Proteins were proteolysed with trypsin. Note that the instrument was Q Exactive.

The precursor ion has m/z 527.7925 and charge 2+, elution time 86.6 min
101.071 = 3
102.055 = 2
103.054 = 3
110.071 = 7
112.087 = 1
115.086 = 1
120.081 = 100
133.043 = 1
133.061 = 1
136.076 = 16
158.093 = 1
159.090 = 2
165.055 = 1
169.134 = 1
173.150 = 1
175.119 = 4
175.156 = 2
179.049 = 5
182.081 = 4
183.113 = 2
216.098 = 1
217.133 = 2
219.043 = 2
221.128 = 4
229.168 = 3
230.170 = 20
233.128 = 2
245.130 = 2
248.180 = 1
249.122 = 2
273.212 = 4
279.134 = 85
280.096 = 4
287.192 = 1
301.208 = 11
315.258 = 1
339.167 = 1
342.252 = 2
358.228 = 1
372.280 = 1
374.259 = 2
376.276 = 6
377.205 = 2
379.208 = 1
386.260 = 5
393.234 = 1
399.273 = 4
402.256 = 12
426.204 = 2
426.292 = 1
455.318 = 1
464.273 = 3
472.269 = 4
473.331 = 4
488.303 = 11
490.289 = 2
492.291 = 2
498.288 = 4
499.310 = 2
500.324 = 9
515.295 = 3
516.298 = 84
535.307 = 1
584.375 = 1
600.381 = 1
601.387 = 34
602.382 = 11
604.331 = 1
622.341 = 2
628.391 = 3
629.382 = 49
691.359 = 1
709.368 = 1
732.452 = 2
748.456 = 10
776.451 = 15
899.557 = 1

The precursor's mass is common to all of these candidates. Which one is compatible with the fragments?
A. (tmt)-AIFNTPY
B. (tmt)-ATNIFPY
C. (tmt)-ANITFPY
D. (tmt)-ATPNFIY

(B)
Matched fragment ions of the b and y series: 4 for A, 8 for B, 6 for C and 4 for D.

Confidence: 0.95
Fragment ions:
120.081,imm(F)
136.076,imm(Y)
182.081,y1
216.098,TN internal
217.133,FP-28 internal
230.170,cleaved tag
245.130,FP internal
273.212,a1
279.134,y2
301.208,b1
374.259,a2
402.256,b2
426.204,y3
488.303,a3
498.288,b3-18
516.298,b3
601.387,a4
629.382,b4
748.456,a5
776.451,b5